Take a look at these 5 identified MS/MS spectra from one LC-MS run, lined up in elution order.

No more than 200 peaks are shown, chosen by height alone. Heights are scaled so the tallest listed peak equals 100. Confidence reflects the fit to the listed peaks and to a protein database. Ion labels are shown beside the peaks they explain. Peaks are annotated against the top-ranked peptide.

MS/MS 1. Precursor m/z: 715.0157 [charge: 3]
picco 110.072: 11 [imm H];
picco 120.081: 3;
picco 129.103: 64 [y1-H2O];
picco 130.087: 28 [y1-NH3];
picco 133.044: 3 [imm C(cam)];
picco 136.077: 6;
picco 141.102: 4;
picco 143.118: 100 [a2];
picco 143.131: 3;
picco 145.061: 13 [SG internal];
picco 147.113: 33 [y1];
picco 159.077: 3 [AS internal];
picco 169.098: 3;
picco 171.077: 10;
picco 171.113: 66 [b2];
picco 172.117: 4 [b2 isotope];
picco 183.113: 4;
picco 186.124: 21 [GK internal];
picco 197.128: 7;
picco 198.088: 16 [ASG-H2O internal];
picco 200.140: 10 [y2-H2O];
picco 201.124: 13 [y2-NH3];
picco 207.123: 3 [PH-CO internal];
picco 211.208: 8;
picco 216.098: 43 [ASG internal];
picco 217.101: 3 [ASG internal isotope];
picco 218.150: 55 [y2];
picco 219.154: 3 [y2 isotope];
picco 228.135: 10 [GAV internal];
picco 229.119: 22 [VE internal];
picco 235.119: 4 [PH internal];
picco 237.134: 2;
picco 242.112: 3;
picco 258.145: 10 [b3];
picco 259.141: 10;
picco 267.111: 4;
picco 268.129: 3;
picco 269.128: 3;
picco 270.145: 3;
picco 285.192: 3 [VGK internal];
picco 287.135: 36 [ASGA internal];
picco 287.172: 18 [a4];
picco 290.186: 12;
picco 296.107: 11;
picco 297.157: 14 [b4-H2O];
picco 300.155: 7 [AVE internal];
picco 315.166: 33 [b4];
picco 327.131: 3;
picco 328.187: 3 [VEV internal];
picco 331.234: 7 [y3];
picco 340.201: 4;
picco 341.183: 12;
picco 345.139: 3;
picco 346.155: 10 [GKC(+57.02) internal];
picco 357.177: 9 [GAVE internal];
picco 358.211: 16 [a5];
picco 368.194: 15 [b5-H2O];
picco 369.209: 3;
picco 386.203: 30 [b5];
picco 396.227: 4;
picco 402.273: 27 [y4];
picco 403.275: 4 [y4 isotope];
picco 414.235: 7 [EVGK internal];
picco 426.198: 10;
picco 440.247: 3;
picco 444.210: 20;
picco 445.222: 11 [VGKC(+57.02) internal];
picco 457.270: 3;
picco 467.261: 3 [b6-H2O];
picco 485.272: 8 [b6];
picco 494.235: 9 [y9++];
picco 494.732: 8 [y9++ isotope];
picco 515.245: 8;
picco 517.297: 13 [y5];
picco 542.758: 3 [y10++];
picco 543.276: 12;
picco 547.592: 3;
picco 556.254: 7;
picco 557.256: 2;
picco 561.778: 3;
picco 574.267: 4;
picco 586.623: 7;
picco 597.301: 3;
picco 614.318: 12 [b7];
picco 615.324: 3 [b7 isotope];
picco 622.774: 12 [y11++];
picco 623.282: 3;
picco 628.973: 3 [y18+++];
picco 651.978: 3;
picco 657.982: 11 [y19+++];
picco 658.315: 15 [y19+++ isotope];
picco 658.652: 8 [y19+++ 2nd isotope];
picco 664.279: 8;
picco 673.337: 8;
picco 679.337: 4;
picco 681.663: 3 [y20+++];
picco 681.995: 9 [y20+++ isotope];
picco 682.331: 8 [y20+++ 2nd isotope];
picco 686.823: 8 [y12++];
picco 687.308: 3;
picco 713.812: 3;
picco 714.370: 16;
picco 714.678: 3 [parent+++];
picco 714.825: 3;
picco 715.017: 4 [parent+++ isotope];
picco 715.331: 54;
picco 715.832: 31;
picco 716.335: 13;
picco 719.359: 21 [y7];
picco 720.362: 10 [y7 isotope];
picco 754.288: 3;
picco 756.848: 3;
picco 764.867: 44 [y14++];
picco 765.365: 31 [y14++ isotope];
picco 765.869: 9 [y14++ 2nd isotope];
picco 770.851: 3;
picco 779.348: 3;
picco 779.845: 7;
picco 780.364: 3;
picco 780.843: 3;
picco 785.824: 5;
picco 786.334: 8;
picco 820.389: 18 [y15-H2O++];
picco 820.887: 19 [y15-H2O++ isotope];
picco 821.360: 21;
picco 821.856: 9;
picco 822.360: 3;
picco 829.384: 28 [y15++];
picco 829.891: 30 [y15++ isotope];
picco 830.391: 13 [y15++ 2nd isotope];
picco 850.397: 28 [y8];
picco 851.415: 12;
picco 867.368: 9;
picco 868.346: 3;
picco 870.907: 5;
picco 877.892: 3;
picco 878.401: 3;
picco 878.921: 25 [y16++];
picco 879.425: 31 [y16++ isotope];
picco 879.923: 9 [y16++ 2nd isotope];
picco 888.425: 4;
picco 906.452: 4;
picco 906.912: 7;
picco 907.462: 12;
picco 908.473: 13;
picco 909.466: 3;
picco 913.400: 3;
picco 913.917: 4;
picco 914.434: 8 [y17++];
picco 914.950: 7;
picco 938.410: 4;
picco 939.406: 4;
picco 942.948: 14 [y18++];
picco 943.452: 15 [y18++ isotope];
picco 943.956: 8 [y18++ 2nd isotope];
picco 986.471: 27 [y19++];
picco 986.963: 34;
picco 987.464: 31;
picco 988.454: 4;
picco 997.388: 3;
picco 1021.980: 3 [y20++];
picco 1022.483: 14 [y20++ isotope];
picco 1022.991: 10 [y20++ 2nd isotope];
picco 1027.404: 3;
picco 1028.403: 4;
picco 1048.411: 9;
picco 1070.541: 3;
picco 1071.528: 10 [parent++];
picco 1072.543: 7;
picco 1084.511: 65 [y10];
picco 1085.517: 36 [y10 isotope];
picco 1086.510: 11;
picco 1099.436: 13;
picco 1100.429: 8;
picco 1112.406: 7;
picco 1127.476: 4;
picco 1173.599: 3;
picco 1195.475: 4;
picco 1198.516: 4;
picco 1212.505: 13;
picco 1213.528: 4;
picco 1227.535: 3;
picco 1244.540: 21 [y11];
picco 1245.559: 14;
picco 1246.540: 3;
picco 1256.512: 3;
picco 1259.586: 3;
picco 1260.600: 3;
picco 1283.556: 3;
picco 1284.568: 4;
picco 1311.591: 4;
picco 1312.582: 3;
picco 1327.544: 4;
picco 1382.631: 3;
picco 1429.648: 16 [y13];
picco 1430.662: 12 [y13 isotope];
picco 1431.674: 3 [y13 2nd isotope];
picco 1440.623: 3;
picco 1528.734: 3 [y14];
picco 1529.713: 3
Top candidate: VASGAVEVGKC(+57.02)PHMSDDAIAK selected as M+1
ID confidence: very strong
Lower-ranked matches: none found

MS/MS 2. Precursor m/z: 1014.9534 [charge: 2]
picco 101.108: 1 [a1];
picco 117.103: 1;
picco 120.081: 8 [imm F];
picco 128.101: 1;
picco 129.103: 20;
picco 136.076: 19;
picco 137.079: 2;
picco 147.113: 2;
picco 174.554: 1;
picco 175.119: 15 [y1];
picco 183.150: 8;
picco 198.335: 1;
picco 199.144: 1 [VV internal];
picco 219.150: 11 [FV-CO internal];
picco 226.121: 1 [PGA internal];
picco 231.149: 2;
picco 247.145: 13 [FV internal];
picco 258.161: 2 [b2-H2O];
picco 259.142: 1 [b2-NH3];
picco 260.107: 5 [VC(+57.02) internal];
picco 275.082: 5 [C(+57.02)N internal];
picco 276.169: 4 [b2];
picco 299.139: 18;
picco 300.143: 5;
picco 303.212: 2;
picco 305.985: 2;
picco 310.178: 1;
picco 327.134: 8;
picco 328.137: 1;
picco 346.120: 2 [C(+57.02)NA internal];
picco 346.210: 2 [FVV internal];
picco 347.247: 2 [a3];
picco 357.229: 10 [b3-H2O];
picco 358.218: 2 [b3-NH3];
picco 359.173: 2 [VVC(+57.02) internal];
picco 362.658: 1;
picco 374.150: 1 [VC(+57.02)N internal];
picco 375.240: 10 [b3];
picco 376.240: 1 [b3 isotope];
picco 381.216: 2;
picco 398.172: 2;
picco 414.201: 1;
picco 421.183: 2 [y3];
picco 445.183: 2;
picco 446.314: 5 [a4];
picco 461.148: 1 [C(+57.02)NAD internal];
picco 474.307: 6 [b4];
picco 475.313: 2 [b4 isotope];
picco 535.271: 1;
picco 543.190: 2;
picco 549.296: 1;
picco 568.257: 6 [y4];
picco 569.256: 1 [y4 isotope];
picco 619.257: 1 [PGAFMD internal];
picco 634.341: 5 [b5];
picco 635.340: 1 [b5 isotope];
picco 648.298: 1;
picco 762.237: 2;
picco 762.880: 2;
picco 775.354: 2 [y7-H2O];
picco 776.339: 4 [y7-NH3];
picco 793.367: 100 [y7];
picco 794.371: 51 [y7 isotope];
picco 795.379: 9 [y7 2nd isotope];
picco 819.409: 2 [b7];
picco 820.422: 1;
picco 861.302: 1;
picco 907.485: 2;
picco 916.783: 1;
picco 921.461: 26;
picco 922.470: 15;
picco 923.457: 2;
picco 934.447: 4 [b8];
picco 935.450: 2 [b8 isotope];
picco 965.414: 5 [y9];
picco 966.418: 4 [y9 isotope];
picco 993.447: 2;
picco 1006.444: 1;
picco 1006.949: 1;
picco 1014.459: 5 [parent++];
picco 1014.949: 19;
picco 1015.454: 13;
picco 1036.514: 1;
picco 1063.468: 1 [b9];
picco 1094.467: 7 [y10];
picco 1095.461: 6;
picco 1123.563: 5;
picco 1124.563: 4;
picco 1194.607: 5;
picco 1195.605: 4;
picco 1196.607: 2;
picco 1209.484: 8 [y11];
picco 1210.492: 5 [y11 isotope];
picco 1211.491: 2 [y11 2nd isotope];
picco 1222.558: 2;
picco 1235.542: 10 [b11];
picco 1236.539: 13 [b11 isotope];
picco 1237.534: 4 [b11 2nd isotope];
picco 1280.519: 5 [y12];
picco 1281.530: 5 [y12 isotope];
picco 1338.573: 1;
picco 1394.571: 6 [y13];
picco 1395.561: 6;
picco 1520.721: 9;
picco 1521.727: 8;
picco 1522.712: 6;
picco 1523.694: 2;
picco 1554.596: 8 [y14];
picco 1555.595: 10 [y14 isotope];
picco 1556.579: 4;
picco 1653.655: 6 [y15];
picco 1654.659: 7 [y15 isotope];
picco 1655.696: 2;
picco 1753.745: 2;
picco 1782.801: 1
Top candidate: KFVVC(+57.02)NADEGDPGAFMDR selected as M+1
ID confidence: very strong
Lower-ranked matches: none found

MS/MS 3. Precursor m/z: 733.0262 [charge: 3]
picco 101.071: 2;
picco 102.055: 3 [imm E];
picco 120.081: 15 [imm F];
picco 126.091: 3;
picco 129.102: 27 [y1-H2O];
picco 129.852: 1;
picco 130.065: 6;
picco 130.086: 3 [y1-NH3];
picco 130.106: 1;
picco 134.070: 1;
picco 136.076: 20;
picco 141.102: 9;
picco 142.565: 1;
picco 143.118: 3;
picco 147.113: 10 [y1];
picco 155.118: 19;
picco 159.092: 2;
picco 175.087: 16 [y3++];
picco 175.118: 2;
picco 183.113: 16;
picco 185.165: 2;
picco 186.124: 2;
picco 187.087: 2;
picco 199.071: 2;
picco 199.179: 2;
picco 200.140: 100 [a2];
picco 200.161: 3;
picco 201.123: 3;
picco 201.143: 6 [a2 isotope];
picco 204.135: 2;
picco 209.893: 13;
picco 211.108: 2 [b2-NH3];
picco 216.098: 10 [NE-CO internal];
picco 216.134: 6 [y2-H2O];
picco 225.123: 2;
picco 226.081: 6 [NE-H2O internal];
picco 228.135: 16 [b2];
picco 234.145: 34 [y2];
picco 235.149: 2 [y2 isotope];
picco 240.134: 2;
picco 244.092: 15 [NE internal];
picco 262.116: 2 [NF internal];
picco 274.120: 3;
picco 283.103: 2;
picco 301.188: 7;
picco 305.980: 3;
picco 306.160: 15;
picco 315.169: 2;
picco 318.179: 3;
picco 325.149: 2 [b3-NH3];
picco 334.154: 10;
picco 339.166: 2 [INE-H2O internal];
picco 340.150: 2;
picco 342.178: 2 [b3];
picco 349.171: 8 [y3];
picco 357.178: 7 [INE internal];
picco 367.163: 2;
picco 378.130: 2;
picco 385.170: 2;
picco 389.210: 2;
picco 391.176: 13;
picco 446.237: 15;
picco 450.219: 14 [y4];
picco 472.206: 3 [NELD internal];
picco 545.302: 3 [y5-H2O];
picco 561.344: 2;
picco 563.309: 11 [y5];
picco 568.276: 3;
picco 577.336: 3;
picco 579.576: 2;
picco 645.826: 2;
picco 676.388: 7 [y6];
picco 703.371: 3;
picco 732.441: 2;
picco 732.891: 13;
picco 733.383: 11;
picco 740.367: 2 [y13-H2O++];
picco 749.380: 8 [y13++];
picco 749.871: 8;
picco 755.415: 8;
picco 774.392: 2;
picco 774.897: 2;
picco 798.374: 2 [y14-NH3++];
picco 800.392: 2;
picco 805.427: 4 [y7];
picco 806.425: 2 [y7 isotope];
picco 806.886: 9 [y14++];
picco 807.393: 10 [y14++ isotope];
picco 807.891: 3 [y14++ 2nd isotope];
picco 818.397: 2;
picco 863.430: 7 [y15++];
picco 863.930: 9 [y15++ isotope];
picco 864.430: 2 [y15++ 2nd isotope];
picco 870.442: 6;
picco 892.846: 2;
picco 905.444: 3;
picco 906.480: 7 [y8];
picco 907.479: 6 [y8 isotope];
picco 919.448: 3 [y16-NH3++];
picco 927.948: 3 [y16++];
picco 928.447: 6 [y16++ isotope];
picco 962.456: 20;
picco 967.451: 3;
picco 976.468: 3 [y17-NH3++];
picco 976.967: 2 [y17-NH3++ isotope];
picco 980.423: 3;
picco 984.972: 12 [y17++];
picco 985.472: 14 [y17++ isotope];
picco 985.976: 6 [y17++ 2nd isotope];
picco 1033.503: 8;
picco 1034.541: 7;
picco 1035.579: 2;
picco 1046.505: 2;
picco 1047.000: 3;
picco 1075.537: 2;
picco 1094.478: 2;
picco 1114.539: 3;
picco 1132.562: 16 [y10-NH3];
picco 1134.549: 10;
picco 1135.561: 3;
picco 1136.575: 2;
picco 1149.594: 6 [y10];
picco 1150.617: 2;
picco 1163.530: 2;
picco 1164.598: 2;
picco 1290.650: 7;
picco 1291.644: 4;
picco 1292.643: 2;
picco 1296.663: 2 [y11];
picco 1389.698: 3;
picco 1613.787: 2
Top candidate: NINELDSNFDKTEILTDSK selected as M+1
ID confidence: very strong
Lower-ranked matches: none found

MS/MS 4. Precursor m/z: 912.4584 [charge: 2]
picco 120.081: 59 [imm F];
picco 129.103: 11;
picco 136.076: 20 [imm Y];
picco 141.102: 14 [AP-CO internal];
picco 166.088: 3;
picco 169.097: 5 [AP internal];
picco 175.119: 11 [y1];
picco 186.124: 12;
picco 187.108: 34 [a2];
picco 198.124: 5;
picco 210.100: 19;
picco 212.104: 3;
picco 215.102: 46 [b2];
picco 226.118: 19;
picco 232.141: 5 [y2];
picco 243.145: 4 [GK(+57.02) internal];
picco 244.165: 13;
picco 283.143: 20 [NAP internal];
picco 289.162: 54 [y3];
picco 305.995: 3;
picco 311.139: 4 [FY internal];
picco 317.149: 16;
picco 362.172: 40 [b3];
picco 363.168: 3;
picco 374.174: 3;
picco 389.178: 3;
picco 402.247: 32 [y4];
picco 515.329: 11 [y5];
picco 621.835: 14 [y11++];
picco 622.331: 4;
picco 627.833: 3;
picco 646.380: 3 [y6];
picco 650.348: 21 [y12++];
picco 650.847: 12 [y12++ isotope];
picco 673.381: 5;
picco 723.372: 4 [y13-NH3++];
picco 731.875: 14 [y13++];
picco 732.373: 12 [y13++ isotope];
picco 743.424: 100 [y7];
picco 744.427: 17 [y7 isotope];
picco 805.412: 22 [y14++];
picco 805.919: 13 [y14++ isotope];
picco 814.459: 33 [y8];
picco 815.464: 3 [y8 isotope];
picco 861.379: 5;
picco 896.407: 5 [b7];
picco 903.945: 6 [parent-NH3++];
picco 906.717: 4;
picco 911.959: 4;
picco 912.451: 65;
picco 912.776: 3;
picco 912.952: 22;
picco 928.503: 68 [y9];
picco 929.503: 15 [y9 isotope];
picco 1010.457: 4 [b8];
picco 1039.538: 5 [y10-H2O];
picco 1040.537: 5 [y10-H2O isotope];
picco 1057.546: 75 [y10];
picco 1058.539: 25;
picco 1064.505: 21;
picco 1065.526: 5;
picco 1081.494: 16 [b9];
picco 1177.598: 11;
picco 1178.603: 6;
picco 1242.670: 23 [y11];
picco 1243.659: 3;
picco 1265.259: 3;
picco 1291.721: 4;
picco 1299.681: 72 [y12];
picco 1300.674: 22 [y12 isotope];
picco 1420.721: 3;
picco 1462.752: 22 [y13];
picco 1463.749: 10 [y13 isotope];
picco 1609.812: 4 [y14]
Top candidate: DVFYGK(+57.02)ENAPMIIGGR
ID confidence: strong
Lower-ranked matches: none found

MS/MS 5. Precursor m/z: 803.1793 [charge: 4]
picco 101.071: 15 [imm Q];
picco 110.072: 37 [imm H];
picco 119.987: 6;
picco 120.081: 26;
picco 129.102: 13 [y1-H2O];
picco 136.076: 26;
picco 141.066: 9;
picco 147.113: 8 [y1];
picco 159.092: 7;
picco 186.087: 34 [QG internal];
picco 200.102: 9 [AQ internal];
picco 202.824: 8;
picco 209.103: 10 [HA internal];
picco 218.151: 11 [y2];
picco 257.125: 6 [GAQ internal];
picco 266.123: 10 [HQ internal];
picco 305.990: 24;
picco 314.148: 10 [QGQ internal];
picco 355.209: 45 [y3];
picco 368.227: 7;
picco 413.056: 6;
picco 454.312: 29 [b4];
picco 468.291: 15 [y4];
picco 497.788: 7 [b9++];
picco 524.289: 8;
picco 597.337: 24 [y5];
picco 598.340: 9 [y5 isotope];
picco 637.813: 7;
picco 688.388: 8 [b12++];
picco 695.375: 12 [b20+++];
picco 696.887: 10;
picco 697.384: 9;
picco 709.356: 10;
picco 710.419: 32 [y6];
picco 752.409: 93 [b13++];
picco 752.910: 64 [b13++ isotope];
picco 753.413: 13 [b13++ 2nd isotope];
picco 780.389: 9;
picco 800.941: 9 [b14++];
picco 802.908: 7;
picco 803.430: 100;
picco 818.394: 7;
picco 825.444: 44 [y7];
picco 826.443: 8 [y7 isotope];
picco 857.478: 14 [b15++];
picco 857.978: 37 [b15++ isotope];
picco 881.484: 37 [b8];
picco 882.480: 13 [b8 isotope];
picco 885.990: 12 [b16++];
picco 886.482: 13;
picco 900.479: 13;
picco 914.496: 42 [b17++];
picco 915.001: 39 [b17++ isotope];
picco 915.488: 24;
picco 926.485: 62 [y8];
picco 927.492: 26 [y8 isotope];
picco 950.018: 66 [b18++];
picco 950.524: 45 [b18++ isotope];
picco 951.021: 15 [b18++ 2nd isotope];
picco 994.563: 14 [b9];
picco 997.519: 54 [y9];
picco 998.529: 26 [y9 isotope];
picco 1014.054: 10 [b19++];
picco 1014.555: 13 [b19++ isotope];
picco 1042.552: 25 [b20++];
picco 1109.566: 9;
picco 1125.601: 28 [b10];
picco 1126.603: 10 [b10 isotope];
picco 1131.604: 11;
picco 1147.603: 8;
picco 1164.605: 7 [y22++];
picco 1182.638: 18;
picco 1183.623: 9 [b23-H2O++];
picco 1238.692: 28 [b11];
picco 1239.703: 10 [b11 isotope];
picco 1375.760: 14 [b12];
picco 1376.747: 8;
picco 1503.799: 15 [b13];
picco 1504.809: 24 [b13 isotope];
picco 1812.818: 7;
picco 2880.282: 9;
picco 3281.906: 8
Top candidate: RLALPNSEIMIHQPLGGAQGQATDIEIHAK selected as M+1
ID confidence: strong
Lower-ranked matches: none found

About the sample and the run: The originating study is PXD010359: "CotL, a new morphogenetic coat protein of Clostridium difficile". The sample was sourced from Clostridioides difficile 630. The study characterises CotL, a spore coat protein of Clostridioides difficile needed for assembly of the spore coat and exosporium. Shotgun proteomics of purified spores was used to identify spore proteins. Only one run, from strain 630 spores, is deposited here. The digesting enzyme was trypsin. Instrument used: Q Exactive HF. Fragmentation used: HCD.